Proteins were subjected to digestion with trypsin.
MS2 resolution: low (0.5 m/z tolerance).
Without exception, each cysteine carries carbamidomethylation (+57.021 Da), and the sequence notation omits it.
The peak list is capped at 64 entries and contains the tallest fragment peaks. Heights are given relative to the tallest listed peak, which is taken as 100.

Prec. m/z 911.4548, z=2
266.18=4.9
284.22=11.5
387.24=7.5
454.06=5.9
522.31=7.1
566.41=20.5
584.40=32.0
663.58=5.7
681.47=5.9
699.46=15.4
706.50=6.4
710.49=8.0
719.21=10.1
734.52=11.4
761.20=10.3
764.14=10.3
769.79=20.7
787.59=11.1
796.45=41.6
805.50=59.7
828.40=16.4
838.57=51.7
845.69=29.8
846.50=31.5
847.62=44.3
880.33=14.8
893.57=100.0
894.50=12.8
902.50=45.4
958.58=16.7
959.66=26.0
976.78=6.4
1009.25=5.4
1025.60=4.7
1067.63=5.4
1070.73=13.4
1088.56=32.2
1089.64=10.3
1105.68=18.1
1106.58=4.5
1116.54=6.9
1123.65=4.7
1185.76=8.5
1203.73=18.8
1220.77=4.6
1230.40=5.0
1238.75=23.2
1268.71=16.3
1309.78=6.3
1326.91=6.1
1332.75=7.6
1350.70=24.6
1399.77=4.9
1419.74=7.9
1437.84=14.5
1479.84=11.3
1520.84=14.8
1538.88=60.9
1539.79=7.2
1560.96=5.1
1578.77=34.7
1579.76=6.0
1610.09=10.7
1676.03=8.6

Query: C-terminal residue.
K, lysine.

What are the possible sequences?
IVATSFDEIFDGKDHK
Est. probability: 99%

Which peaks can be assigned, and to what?
584.40 (y(5)), 699.46 (y(6)), 846.50 (y(7)), 959.66 (y(8)), 1088.56 (y(9)), 1203.73 (y(10)), 1350.70 (y(11)), 1437.84 (y(12)), 1538.88 (y(13)), 805.50 (y(14)^2), 734.52 (b(7)), 976.78 (b(9)), 1123.65 (b(10)), 1238.75 (b(11)), 1676.03 (b(15)), 838.57 (b(15)^2), 566.41 (y(5)-H2O), 681.47 (y(6)-H2O), 1070.73 (y(9)-H2O), 1185.76 (y(10)-H2O), 1332.75 (y(11)-H2O), 1419.74 (y(12)-H2O), 710.49 (y(12)-H2O^2), 796.45 (y(14)-H2O^2), 958.58 (b(9)-H2O), 1105.68 (b(10)-H2O), 1220.77 (b(11)-H2O), 706.50 (a(7)), 284.22 (y(2) or b(3)), 761.20 (y(13)-H2O^2 or b(14)-H2O^2), 1520.84 (b(14)-H2O or y(13)-H2O), 902.50 (precursor-H2O^2), 1089.64 (y(9) isotope), 1106.58 (b(10)-H2O isotope), 1539.79 (y(13) isotope)

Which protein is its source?
ATP-dependent 6-phosphofructokinase (pfkA, A6QHN3), residues 293 to 308.

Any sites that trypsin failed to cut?
It contains 1, located after K13.

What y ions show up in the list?
y5, y6, y7, y8, y9, y10, y11, y12, y13 and y14.

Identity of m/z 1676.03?
m/z 1676.03: b(15), the first 15 residues (IVATSFDEIFDGKDH), charge 1+.